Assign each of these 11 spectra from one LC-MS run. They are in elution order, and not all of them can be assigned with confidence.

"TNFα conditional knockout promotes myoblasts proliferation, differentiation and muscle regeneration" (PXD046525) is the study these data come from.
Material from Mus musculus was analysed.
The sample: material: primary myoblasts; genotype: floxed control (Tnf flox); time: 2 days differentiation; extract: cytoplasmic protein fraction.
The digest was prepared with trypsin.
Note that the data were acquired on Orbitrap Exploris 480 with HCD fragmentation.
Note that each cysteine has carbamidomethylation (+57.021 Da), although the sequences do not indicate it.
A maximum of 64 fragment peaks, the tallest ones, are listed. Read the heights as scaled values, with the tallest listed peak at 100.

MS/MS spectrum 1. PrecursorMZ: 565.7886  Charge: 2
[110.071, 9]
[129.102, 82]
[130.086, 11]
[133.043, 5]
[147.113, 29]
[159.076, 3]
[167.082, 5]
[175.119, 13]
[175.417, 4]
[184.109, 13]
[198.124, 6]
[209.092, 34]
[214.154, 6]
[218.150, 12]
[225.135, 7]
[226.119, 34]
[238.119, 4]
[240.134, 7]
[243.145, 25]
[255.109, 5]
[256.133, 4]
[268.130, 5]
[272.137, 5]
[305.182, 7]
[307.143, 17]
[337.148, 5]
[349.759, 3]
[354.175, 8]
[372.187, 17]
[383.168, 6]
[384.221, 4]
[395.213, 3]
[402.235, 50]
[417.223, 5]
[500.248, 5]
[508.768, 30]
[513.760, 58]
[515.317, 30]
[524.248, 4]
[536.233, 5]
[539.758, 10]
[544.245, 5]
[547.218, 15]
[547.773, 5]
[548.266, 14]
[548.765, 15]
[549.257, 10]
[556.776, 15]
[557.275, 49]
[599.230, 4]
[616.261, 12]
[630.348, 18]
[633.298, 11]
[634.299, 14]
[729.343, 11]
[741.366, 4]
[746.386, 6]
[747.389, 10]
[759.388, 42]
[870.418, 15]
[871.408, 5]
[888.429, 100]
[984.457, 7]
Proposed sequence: NKEEDLPSAK, probability 0.99
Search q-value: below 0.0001
What each peak is: 129.102 [y1-H2O], 130.086 [y1-NH3], 147.113 [y1], 159.076 [int SA], 218.150 [y2], 225.135 [b2-H2O], 226.119 [b2-NH3], 243.145 [b2], 305.182 [y3], 354.175 [b3-H2O], 372.187 [b3], 384.221 [y4-H2O], 402.235 [y4], 500.248 [y9-NH3²⁺], 508.768 [y9²⁺], 515.317 [y5], 556.776 [prec-H2O²⁺], 557.275 [prec-NH3²⁺], 599.230 [b5-NH3], 616.261 [b5], 630.348 [y6], 729.343 [b6], 759.388 [y7], 870.418 [y8-H2O], 871.408 [y8-NH3], 888.429 [y8], 984.457 [b9]

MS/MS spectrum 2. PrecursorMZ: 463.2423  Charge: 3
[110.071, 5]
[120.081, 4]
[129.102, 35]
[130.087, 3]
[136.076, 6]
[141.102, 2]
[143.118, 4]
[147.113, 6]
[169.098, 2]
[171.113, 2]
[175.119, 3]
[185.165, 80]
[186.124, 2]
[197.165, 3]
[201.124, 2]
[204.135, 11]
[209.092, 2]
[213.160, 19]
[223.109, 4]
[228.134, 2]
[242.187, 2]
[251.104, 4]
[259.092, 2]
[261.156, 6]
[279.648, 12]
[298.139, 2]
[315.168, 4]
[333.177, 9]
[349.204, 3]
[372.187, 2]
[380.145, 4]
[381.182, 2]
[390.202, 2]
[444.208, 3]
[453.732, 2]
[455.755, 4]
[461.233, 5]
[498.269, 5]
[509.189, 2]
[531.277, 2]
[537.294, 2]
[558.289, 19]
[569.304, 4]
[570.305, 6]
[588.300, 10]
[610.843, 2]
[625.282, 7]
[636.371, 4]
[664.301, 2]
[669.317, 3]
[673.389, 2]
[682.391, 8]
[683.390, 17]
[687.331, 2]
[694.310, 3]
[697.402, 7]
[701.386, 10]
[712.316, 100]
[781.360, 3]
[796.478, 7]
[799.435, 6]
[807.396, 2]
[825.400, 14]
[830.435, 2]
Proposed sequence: KSSVEGLEPAENK, probability 0.99
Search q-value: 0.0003
What each peak is: 129.102 [y1-H2O], 130.087 [y1-NH3], 147.113 [y1], 261.156 [y2], 279.648 [y5²⁺], 372.187 [y3-H2O], 390.202 [y3], 444.208 [y4-NH3], 461.233 [y4], 531.277 [b5], 558.289 [y5], 588.300 [b6], 669.317 [y6-H2O], 673.389 [a7], 687.331 [y6], 701.386 [b7], 830.435 [b8]

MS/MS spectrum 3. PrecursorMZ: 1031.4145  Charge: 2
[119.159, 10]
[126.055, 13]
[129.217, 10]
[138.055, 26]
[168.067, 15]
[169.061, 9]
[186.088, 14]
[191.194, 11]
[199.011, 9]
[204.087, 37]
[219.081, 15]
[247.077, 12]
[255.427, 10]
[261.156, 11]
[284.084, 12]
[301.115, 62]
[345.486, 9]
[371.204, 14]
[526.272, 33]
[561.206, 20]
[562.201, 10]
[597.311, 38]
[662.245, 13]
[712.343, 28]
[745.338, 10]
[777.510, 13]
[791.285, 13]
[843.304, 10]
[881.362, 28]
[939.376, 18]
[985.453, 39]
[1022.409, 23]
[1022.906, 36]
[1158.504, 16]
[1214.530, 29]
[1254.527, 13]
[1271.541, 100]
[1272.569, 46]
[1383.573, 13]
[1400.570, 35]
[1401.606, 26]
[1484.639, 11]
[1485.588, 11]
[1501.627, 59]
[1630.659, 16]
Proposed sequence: GQDMETEGGGDSWDAHQNK, probability 0.99
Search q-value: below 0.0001
What each peak is: 169.061 [b2-NH3], 186.088 [b2], 219.081 [int DM-CO], 247.077 [int DM], 261.156 [y2], 284.084 [b3-NH3], 301.115 [b3], 371.204 [y3-H2O], 526.272 [y4], 561.206 [b5], 597.311 [y5], 662.245 [b6], 712.343 [y6], 791.285 [b7], 881.362 [y16²⁺], 985.453 [y8], 1022.409 [prec-H2O²⁺], 1022.906 [prec-NH3²⁺], 1214.530 [y11], 1254.527 [y12-NH3], 1271.541 [y12], 1383.573 [y13-NH3], 1400.570 [y13], 1501.627 [y14], 1630.659 [y15]

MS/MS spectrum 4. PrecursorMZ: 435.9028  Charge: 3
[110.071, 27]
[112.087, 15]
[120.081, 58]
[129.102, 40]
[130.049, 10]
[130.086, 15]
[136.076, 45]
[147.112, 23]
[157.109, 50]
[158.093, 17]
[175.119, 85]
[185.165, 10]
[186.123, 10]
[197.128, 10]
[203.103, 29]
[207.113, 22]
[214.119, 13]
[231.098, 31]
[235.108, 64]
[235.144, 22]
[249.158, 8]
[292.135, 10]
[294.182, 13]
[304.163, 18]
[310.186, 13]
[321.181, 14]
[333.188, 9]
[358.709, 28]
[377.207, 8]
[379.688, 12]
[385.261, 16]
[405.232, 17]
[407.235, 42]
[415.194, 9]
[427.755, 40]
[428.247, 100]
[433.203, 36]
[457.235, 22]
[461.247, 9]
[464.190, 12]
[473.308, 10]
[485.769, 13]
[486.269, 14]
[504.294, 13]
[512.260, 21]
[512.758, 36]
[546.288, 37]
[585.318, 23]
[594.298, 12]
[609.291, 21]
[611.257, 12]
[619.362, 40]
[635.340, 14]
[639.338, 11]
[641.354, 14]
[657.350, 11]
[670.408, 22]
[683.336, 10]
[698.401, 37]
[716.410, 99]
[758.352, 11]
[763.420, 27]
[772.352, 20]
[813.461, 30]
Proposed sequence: TEVNVGSPHPLR, probability 0.90
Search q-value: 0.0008
What each peak is: 110.071 [immonium H], 112.087 [immonium R-NH3], 157.109 [y1-H2O], 158.093 [y1-NH3], 175.119 [y1], 203.103 [a2], 231.098 [b2], 310.186 [y5²⁺], 385.261 [y3], 619.362 [y5], 763.420 [y7]

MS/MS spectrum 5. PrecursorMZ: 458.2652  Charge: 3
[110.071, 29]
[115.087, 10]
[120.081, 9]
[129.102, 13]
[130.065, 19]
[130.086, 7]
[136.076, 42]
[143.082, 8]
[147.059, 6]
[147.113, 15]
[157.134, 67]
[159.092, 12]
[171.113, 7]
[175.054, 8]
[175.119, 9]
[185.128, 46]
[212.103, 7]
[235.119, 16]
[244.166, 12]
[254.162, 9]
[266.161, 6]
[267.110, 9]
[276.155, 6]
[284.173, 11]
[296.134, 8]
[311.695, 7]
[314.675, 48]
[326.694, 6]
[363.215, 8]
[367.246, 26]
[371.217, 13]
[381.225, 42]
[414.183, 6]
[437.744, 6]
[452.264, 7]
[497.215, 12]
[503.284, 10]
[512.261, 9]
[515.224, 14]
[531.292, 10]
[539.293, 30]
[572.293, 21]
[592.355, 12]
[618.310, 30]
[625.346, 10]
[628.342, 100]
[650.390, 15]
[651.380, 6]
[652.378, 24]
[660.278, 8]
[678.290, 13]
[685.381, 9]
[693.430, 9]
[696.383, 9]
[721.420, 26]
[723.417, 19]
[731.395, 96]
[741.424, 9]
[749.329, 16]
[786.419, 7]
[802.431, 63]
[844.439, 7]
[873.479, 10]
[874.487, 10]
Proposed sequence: RPLPWALSAHPK, probability 0.99
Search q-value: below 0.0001
What each peak is: 110.071 [immonium H], 129.102 [y1-H2O], 130.086 [y1-NH3], 147.113 [y1], 159.092 [immonium W], 175.119 [b3-H2O²⁺], 244.166 [y2], 254.162 [b2], 296.134 [int SAH], 326.694 [y6²⁺], 363.215 [y3-H2O], 367.246 [b3], 381.225 [y3], 452.264 [y4], 539.293 [y5], 652.378 [y6], 721.420 [b6], 723.417 [y7]
Likely also present: HEFTYALMPHK [z=3] - 267.110 [b2], 284.173 [y2], 515.224 [b4], 625.346 [y5], 678.290 [b5], 696.383 [y6], 749.329 [b6]

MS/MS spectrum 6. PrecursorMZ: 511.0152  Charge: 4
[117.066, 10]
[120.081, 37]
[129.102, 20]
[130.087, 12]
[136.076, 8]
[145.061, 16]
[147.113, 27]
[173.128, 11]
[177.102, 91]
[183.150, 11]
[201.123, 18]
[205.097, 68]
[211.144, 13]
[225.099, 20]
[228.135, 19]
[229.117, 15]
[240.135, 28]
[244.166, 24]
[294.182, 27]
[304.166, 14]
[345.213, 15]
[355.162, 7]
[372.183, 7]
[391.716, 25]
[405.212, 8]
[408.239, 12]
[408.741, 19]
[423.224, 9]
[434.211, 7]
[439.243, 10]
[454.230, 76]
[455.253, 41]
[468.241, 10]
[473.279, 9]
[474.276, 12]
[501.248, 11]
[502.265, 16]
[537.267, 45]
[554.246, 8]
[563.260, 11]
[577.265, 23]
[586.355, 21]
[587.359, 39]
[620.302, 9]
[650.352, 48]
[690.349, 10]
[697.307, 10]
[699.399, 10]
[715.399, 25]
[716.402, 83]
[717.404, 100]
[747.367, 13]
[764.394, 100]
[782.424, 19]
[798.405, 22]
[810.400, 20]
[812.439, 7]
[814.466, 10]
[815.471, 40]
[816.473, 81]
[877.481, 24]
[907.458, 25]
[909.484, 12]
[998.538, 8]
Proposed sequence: KHCASPSAASQLILPDSMK, probability 0.60
What each peak is: 129.102 [y1-H2O], 130.087 [y1-NH3], 147.113 [y1], 554.246 [b11-H2O²⁺], 563.260 [b11²⁺], 577.265 [y5], 690.349 [y6], 764.394 [y15-NH3²⁺]
Likely also present: GFVEIQTPK [z=2] - 205.097 [b2], 244.166 [y2], 304.166 [b3], 345.213 [y3], 586.355 [y5], 715.399 [y6], 814.466 [y7]

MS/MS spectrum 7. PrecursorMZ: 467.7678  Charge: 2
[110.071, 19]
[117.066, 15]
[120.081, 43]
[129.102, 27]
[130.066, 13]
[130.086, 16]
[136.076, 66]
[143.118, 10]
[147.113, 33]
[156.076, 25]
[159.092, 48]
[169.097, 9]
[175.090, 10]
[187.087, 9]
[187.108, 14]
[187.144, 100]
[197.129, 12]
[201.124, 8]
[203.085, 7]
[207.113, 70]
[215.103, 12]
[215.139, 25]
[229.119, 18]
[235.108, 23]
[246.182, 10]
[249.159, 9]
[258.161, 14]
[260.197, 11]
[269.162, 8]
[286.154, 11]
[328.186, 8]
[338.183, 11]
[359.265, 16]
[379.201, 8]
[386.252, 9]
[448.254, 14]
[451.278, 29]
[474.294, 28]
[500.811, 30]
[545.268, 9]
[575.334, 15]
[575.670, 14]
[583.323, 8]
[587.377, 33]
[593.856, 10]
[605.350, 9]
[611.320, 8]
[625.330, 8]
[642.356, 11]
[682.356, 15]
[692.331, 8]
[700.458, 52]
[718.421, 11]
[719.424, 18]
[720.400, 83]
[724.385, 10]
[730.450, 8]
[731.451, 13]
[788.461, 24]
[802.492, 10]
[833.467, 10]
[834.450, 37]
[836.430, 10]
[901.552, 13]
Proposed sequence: TLDLLTMK, probability 0.95
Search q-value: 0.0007
What each peak is: 129.102 [y1-H2O], 130.086 [y1-NH3], 147.113 [y1], 187.144 [a2], 197.129 [b2-H2O], 215.139 [b2], 379.201 [y3], 720.400 [y6]

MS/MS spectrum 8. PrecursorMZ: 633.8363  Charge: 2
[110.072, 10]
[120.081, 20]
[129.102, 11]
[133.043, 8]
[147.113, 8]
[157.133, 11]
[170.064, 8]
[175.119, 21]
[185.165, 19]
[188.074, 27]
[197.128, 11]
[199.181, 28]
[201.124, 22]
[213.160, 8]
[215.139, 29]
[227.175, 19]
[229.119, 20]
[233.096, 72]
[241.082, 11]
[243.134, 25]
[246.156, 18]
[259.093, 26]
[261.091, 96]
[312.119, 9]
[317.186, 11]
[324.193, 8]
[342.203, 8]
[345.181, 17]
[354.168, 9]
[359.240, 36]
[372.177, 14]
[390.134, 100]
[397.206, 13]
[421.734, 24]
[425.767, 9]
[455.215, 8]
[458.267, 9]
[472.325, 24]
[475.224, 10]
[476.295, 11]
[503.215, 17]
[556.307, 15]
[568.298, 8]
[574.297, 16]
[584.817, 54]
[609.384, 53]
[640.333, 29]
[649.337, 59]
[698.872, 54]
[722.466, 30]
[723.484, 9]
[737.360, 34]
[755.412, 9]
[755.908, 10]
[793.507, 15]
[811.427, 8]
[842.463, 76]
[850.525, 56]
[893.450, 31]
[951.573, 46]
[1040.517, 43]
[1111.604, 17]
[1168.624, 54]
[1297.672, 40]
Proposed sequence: [Gln->pyro-Glu]-QEAIPEDIIQK, probability 0.90
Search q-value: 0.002
What each peak is: 129.102 [y1-H2O], 147.113 [y1], 241.082 [b2], 312.119 [b3], 421.734 [y7²⁺], 842.463 [y7]
Likely also present: MEEIVEGCTGALHILAR [z=3] - 175.119 [y1], 246.156 [y2], 261.091 [b2], 359.240 [y3], 390.134 [b3], 472.325 [y4], 503.215 [b4], 609.384 [y5], 722.466 [y6], 793.507 [y7], 850.525 [y8], 951.573 [y9], 1111.604 [y10], 1168.624 [y11], 1297.672 [y12]

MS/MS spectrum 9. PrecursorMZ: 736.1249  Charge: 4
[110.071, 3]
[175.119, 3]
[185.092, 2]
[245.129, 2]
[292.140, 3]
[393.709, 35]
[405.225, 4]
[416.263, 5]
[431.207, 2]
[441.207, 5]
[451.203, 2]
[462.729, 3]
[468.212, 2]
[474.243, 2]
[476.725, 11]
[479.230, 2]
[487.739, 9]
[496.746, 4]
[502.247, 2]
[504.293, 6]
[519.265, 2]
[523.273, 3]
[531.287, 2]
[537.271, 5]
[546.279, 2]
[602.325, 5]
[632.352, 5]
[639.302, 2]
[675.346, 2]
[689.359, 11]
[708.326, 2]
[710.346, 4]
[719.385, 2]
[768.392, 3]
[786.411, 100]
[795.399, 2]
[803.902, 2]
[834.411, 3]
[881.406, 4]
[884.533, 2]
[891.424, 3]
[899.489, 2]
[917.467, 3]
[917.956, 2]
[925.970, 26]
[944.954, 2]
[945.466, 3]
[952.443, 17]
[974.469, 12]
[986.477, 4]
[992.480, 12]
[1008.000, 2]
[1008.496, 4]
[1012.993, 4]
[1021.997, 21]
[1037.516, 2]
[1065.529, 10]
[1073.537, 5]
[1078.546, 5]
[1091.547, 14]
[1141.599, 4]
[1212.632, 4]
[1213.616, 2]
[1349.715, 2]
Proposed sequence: GPHLVQSDGTVPFWAHAGNAIPSADQIR, probability 0.99
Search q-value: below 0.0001
What each peak is: 110.071 [immonium H], 175.119 [y1], 185.092 [int PS], 245.129 [int PF], 292.140 [b3], 393.709 [y7²⁺], 405.225 [b4], 416.263 [y3], 431.207 [int PFW], 474.243 [y14³⁺], 487.739 [b10-H2O²⁺], 496.746 [b10²⁺], 502.247 [int PFWA], 504.293 [b5], 531.287 [y4], 537.271 [b11-H2O²⁺], 546.279 [b11²⁺], 602.325 [y5], 632.352 [b6], 639.302 [int PFWAH], 675.346 [y13²⁺], 689.359 [y6], 710.346 [int PFWAHA], 719.385 [b7], 786.411 [y7], 795.399 [y15-NH3²⁺], 803.902 [y15²⁺], 834.411 [b8], 891.424 [b9], 899.489 [y8], 925.970 [y17²⁺], 974.469 [b10-H2O], 986.477 [b19²⁺], 992.480 [b10], 1012.993 [b20-H2O²⁺], 1021.997 [b20²⁺], 1073.537 [b11-H2O], 1078.546 [b21²⁺], 1091.547 [b11], 1141.599 [y11], 1212.632 [y12]

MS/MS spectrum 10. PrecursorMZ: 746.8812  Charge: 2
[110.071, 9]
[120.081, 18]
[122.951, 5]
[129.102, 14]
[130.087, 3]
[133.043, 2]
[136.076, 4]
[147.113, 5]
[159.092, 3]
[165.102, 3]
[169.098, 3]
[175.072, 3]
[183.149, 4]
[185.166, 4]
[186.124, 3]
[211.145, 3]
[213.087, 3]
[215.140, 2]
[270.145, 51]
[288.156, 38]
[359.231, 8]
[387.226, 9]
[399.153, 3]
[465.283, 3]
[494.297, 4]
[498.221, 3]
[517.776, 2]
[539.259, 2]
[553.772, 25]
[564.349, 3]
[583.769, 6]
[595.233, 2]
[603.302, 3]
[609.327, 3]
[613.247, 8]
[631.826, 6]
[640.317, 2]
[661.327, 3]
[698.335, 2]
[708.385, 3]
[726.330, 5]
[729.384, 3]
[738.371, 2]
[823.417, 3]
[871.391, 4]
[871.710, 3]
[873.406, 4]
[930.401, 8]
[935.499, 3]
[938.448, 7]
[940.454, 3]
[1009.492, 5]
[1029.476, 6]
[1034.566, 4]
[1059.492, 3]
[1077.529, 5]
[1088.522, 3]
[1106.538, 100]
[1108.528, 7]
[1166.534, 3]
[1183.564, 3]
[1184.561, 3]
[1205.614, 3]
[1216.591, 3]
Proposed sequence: SSLVPADDVDIFSK, probability 0.99
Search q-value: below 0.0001
What each peak is: 120.081 [immonium F], 129.102 [y1-H2O], 130.087 [y1-NH3], 147.113 [y1], 169.098 [int PA], 175.072 [b2], 270.145 [b3-H2O], 288.156 [b3], 359.231 [a4], 387.226 [b4], 399.153 [int PADD], 494.297 [y4], 498.221 [int PADDV], 553.772 [y10²⁺], 603.302 [y11²⁺], 609.327 [y5], 613.247 [int PADDVD], 708.385 [y6], 738.371 [prec-NH3²⁺], 823.417 [y7], 938.448 [y8], 1009.492 [y9], 1088.522 [y10-H2O], 1106.538 [y10], 1205.614 [y11]
Likely also present: LTLHVGDGFEFMK [z=2] - 215.140 [b2], 465.283 [b4], 564.349 [b5], 930.401 [y8], 1029.476 [y9], 1166.534 [y10]

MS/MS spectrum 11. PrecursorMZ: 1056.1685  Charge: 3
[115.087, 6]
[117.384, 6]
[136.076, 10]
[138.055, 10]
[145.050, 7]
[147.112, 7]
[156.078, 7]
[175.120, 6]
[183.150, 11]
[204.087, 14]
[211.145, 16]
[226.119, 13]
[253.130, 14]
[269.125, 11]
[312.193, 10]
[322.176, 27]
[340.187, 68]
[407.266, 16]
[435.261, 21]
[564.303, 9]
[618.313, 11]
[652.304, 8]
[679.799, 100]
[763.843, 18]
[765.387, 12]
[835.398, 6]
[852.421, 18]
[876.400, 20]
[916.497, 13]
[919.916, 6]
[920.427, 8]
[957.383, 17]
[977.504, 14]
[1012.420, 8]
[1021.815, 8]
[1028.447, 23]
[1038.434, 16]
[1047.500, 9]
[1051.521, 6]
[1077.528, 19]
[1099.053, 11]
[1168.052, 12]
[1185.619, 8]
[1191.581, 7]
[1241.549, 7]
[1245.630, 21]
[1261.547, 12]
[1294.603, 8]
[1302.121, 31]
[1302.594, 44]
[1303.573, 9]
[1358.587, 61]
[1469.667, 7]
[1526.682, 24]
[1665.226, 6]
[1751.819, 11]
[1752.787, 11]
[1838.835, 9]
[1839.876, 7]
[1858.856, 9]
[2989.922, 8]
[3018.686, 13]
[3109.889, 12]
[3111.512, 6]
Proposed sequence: [Gln->pyro-Glu]-QLPLEPGNPTGQISPQPAPPQEECPSSEAK, probability 0.90
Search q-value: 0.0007
What each peak is: 147.112 [y1], 269.125 [int PGN], 322.176 [b3], 340.187 [int PLE], 407.266 [a4], 435.261 [b4], 564.303 [b5], 618.313 [y6], 679.799 [y12²⁺], 763.843 [y14²⁺], 876.400 [y16²⁺], 919.916 [y17²⁺], 1168.052 [y22²⁺], 1261.547 [y11], 1302.121 [y25²⁺], 1358.587 [y12], 1526.682 [y14], 1751.819 [y16], 1838.835 [y17]